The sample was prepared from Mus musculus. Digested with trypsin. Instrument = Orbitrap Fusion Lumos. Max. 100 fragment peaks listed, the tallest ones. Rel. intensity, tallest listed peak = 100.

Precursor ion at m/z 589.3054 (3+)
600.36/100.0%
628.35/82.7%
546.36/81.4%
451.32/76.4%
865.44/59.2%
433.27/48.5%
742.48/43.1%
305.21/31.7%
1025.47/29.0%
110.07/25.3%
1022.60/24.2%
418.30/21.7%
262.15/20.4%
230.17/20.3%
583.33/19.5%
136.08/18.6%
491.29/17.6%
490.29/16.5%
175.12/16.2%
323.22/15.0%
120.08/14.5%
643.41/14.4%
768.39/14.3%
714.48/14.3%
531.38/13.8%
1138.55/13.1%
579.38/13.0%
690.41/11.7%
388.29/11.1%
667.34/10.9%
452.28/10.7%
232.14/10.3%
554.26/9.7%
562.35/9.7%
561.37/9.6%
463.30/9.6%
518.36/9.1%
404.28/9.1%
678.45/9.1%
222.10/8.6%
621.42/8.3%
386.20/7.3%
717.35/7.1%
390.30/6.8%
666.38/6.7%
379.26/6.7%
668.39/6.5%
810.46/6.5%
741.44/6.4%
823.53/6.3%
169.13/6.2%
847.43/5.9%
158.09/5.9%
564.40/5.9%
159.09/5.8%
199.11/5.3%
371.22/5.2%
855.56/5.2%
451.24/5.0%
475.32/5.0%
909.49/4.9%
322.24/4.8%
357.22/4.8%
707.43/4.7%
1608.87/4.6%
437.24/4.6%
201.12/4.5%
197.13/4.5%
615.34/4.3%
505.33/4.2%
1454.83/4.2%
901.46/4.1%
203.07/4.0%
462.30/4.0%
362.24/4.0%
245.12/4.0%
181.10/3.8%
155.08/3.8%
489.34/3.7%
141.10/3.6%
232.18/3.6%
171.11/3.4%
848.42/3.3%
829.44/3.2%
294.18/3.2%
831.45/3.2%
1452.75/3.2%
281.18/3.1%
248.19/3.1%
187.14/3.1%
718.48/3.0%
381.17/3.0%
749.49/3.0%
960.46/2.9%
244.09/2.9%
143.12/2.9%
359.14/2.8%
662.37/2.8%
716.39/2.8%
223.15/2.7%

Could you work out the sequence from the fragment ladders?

A neutral mass of 1764.894 Da follows from the precursor at m/z 589.3054 with charge 3+.

The y series is read from the C-terminus and starts from water plus a proton (19.018):
y1 175.12: +156.10 = R
y2 262.15: +87.03 = S
y4 554.26: +292.11 = a mass that would fit E + Y
y5 667.34: +113.08 = L/I
y6 768.39: +101.05 = T
y7 865.44: +97.05 = P
y8 1025.47: +160.03 = C(+57.02)
y9 1138.55: +113.08 = L/I
Gap from the last y ion to MH+: 627.35 = a mass that would fit H + W, after taking off the terminal +304.21

b ions in order from the N-terminus, measured from a proton (1.007):
b1 491.29: +490.28 = W with the terminal +304.21
b2 628.35: +137.06 = H
b3 741.44: +113.09 = L/I
b4 901.46: +160.02 = C(+57.02)

Partial sequence: [+304.2071]-WHLC[+57.0215]PTL<gap 292.11>SR. Read L as L or I.

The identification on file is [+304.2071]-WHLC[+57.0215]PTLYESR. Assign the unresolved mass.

- YE: calculated 292.106, observed 292.11
Calculated mass 1764.894 Da; observed 1764.894 Da.

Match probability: 99%
What each peak is: 110.07 imm(H), 136.08 imm(Y), 158.09 y1-NH3, 159.09 imm(W), 175.12 y1, 245.12 y2-NH3, 262.15 y2, 305.21 cleaved tag, 359.14 internal-C[+57.0215]PT, 371.22 b3++, 451.24 b4++, 463.30 a1, 491.29 b1, 554.26 y4, 600.36 a2, 628.35 b2, 667.34 y5, 741.44 b3, 768.39 y6, 847.43 y7-H2O, 848.42 y7-NH3, 865.44 y7, 901.46 b4, 1025.47 y8, 1138.55 y9
Looks chimeric with: [+304.2071]-QLPVLSDQQK[+304.2071] (3+, m/z 588.69): 451.32 y1, 546.36 b2, 579.38 y2, 643.41 b3, 707.43 y3, 742.48 b4, 855.56 b5, 909.49 y5